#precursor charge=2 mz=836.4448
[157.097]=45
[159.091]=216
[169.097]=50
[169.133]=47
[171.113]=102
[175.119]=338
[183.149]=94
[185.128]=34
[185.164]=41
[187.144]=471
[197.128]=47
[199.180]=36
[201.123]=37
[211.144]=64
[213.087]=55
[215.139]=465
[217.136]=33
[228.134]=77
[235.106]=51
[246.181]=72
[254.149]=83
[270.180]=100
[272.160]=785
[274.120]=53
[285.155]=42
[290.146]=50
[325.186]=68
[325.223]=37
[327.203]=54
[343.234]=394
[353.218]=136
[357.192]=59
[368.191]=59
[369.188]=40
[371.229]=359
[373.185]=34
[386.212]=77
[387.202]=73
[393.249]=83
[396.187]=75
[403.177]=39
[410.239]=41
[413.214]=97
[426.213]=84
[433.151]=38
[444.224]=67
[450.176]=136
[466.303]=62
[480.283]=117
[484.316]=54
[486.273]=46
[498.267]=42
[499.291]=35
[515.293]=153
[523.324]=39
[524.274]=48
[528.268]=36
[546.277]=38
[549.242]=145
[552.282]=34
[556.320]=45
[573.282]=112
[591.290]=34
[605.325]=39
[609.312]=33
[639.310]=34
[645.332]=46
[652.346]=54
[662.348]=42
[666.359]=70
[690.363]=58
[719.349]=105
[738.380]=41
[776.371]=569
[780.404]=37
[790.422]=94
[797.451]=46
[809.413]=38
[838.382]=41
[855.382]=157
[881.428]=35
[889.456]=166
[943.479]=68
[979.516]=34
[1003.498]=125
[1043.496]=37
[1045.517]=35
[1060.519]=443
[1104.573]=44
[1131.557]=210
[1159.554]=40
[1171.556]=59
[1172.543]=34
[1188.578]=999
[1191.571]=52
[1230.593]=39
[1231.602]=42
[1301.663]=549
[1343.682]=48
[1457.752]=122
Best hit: TLGVIGAGNIGGIVC[Carbamidomethyl]DR - 99%
Modifications: carbamidomethylation on C15 | Elemental formula: C70H122N22O23S | Monoisotopic mass: 1670.8774 Da | Precursor error: -1.4 ppm | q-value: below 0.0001 | From protein: D-3-phosphoglycerate dehydrogenase (serA, Q5LN57) | Precursor neutral mass: 1670.875 Da | Order not fixed by the main ion series: T1-L2, G12-I13
Explained peaks: y1 (175.119), y2 (290.146), y3 (450.176), y4 (549.242), y6 (719.349), y7 (776.371), y8 (889.456), y9 (1003.498), y10 (1060.519), y11 (1131.557), y12 (1188.578), y13 (1301.663), y15 (1457.752), b2 (215.139), b3 (272.160), b4 (371.229), b5 (484.316), y3-17 (433.151), y10-17 (1043.496), y12-17 (1171.556), b2-18 (197.128), b3-18 (254.149), b4-18 (353.218), b5-18 (466.303), b6-18 (523.324), a2 (187.144), a4 (343.234), GV internal (157.097), LG internal (171.113), NI internal (228.134), LGV internal (270.180), GNI internal (285.155), GVIG internal (327.203)

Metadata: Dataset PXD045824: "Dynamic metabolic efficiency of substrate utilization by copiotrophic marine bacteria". Species listed for the study: Alteromonas macleodii and Ruegeria pomeroyi DSS-3. Recorded for this sample: strain: DSS-3; material: cells; medium: glucose + acetate. Proteins were cut into peptides with trypsin. Which instrument? Orbitrap Fusion.